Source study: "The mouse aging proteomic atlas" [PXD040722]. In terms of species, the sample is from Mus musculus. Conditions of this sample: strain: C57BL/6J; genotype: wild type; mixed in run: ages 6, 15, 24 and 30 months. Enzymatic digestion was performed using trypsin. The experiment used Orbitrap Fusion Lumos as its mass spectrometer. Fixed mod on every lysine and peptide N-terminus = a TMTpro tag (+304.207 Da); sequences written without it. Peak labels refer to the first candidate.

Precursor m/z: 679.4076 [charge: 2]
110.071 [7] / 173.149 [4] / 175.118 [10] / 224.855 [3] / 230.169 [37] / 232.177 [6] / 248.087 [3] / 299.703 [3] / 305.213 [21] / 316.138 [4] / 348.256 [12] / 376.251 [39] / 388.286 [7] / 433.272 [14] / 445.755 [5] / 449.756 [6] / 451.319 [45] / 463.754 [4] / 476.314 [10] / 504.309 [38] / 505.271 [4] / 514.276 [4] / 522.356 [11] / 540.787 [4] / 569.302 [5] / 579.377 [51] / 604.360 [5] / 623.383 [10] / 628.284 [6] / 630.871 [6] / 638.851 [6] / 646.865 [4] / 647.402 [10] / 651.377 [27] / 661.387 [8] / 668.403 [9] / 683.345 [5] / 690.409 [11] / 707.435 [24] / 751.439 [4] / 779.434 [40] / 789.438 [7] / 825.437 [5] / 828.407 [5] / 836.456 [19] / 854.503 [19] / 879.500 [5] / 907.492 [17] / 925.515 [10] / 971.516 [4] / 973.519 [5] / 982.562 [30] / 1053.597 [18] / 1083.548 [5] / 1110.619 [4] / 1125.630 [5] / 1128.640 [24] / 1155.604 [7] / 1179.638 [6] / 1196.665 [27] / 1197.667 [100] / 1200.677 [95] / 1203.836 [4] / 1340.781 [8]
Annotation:
305.21 → whole tag
348.26 → a1
376.25 → b1
433.27 → b2
451.32 → y1
476.31 → a3
504.31 → b3
522.36 → y2
579.38 → y3
623.38 → a4
651.38 → b4
690.41 → y4-NH3
707.44 → y4
751.44 → a5
779.43 → b5
836.46 → b6
854.50 → y5
879.50 → a7
907.49 → b7
982.56 → y7
Match: AGAFQGAK (0.99)
PTMs: only the fixed ones; Monoisotopic mass: 1356.8011 Da; Precursor mass error: -0.3 ppm; Bond coverage: 7 of 7; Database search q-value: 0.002; Protein: Chondroadherin (Chad, O55226); Residues: 163-170; Organism: Mus musculus